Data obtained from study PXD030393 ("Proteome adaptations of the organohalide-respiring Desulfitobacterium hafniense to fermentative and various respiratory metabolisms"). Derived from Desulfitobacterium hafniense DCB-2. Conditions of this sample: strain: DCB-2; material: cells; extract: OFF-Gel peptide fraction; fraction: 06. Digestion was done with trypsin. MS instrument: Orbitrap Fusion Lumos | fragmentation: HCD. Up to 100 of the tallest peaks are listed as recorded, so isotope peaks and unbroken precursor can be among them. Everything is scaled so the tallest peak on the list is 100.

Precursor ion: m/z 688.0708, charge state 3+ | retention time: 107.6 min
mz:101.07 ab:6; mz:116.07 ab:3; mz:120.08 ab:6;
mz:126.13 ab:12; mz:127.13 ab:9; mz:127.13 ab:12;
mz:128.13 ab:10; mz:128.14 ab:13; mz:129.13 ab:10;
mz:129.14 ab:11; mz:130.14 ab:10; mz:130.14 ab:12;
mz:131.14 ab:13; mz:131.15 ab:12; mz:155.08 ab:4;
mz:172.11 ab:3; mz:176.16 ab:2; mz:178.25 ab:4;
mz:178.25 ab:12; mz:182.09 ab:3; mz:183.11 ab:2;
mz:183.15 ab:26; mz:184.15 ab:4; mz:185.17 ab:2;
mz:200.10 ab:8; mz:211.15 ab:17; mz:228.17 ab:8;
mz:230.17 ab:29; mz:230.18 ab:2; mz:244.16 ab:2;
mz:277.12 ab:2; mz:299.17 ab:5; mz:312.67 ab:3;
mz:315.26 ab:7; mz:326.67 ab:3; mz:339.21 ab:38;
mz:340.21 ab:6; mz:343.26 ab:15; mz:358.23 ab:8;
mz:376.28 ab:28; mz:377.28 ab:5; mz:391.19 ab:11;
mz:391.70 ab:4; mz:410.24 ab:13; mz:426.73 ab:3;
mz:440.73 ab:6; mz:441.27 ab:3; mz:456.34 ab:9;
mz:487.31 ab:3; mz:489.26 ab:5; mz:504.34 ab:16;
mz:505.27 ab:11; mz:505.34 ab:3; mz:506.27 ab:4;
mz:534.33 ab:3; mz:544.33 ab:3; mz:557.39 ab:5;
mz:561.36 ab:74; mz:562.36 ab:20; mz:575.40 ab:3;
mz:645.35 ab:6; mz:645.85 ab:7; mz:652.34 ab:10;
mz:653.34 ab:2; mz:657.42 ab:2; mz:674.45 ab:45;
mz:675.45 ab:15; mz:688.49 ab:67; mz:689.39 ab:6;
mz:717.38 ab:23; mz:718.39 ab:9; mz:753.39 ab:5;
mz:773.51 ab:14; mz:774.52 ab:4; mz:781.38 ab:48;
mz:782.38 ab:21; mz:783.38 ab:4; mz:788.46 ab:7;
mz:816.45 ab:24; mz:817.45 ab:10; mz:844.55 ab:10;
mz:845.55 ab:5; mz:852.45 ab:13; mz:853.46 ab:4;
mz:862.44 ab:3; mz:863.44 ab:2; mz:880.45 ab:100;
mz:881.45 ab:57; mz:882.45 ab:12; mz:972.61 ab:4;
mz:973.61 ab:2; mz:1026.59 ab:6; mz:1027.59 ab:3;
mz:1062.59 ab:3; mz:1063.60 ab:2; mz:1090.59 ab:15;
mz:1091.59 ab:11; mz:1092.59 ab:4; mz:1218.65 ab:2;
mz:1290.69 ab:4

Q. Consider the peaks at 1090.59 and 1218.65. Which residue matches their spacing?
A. The distance between the peaks is 128.06, which fits the residue mass of glutamine (Q), 128.06.

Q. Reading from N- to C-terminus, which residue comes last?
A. Residue: lysine (K).

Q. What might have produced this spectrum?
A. (+229.16)-QM(+15.99)FEVPIQAVIGQK(+229.16)
P(correct): 0.99

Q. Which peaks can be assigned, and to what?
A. y1+ 376.28, y2+ 504.34, y3+ 561.36, y4+ 674.45, y5+ 773.51, y6+ 844.55, y7+ 972.61, b1+ 358.23, b2+ 505.27, b3+ 652.34, b4+ 781.38, b5+ 880.45, b7+ 1090.59, b8+ 1218.65, y2-NH3+ 487.31, y2-NH3++ 244.16, y3-NH3+ 544.33, y4-NH3+ 657.42, b2-CH4SO+ 441.27, b4-CH4SO+ 717.38, b5-CH4SO+ 816.45, b5-H2O+ 862.44, b7-CH4SO+ 1026.59, a4+ 753.39, a5+ 852.45, a7+ 1062.59, int(QA-CO) 172.11, int(PI-CO) 183.15, int(QA) 200.10, int(PI) 211.15, int(FE) 277.12, int(QAV) 299.17, int(PIQ) 339.21, int(PIQA) 410.24, imm. Q 101.07, imm. F 120.08, tag ion 230.17, tag reporter 126.13, tag reporter 127.13, tag reporter 127.13, tag reporter 128.13, tag reporter 128.14, tag reporter 129.13, tag reporter 129.14, tag reporter 130.14, tag reporter 130.14, tag reporter 131.14, tag reporter 131.15, int(PI-CO) M+1 184.15, int(PIQ) M+1 340.21, y1+ M+1 377.28, y2+ M+1 505.34, b2+ M+1 506.27, y3+ M+1 562.36, b3+ M+1 653.34, y4+ M+1 675.45, b4-CH4SO+ M+1 718.39, y5+ M+1 774.52, b4+ M+1 782.38, b4+ M+2 783.38, b5-CH4SO+ M+1 817.45, y6+ M+1 845.55, a5+ M+1 853.46, b5-H2O+ M+1 863.44, b5+ M+1 881.45, b5+ M+2 882.45, y7+ M+1 973.61, b7-CH4SO+ M+1 1027.59, a7+ M+1 1063.60, b7+ M+1 1091.59, b7+ M+2 1092.59

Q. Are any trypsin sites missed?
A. None were missed.